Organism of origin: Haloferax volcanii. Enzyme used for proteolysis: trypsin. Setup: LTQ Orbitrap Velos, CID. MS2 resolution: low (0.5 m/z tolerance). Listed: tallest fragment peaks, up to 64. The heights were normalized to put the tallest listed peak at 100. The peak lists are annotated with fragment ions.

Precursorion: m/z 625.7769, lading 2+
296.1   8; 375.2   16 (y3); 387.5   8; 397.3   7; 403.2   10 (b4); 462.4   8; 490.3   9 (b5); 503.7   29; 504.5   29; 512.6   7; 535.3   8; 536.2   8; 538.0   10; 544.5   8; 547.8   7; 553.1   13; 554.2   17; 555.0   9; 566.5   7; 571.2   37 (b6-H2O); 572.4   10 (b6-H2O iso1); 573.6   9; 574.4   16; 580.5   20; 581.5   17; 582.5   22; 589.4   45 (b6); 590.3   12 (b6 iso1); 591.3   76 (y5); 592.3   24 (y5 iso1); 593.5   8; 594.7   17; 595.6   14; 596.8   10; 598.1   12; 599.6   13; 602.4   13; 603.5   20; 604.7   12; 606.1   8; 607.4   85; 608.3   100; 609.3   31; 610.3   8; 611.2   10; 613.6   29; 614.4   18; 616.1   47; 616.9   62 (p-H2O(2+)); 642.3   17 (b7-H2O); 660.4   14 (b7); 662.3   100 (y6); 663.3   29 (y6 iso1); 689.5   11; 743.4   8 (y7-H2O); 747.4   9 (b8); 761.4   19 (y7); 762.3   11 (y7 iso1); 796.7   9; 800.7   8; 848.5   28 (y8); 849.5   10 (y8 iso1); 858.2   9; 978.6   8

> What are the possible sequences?
GTDESVASEAER
Conf.: 99%